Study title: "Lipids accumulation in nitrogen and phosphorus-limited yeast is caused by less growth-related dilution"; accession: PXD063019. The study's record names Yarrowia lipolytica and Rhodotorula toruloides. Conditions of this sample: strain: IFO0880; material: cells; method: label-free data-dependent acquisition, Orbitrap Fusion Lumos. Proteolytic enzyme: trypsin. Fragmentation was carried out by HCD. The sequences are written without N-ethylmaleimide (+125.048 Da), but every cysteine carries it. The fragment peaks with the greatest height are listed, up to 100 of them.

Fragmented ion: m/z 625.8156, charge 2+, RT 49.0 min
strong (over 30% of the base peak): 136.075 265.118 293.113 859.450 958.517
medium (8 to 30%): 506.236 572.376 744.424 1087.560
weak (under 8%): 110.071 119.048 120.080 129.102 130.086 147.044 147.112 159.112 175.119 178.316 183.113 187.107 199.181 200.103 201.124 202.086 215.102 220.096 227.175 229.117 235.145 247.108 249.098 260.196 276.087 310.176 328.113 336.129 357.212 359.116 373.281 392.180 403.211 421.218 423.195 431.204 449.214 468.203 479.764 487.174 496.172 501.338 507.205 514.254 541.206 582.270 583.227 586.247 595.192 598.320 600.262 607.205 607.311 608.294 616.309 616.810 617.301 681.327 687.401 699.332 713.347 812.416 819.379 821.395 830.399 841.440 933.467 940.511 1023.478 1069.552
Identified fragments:
y(1)-H2O: 129.102
y(1)-NH3: 130.086
immonium Y: 136.075
y(1): 147.112
VD-CO internal: 187.107
LL-CO internal: 199.181
AQ internal: 200.103
EV-CO internal: 201.124
VD internal: 215.102
LL internal: 227.175
EV internal: 229.117
y(2): 260.196
a(2): 265.118
b(2): 293.113
DGDA internal: 359.116
y(3): 373.281
b(3): 392.180
y(9)++: 479.764
y(4): 501.338
b(4): 507.205
y(5): 572.376
p-H2O++: 616.810
p-NH3++: 617.301
y(6): 687.401
y(7): 744.424
y(8)-H2O: 841.440
y(8): 859.450
y(9)-H2O: 940.511
y(9): 958.517
y(10)-H2O: 1069.552
y(10): 1087.560
Possible identities:
- YEVDGDAQLLK (confident, 99%)
Modified residues: none; Monoisotopic mass: 1249.6190 Da; Backbone bonds with an ion: 10 of 10; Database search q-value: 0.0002; Stretches of unproven order: none